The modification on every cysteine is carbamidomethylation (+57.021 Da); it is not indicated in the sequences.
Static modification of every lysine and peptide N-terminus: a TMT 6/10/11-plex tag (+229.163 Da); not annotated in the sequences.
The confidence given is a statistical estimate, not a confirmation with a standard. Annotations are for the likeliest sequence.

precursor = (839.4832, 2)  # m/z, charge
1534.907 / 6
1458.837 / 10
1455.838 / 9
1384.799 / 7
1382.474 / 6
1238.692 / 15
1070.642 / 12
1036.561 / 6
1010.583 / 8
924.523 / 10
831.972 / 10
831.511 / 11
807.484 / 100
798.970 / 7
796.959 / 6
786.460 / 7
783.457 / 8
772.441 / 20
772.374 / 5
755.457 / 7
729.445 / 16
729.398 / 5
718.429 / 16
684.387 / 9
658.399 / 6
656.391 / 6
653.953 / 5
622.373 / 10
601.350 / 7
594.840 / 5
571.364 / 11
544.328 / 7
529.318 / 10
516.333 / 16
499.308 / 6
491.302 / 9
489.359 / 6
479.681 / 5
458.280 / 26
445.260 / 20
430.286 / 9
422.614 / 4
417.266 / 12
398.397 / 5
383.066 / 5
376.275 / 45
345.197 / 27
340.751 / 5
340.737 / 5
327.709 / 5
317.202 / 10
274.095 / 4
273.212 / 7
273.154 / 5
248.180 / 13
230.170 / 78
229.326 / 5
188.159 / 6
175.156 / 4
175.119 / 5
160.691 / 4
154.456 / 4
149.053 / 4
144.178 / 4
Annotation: 376.275 (y1 +K) | 491.302 (y2 +D) | 718.429 (y4 +NL) | 831.511 (y5 +L) | 317.202 (b1 +S) | 445.260 (b2 +Q) | 544.328 (b3 +V) | 601.350 (b4 +G) | 1070.642 (y8-CH4SO) | 684.387 (b5-CH4SO) | 783.457 (b6-CH4SO) | 1010.583 (b8-CH4SO) | 1238.692 (b10-CH4SO) | 417.266 (a2) | 516.333 (a3) | 807.484 (precursor-CH4SO^2+) | 230.170 (cleaved tag)
Peptide: SQVGM[Oxidation]VLNLDK [almost certain]
Chemical formula: C67[13C]8H130N16[15N]2O22S
Monoisotopic mass: 1676.9537 Da
Error: -1.1 ppm
Bonds covered: 8 of 10
Order not fixed by the main ion series: M5-V6, N8-L9

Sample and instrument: Proteolysis was carried out with trypsin. Measured on Orbitrap Fusion Lumos.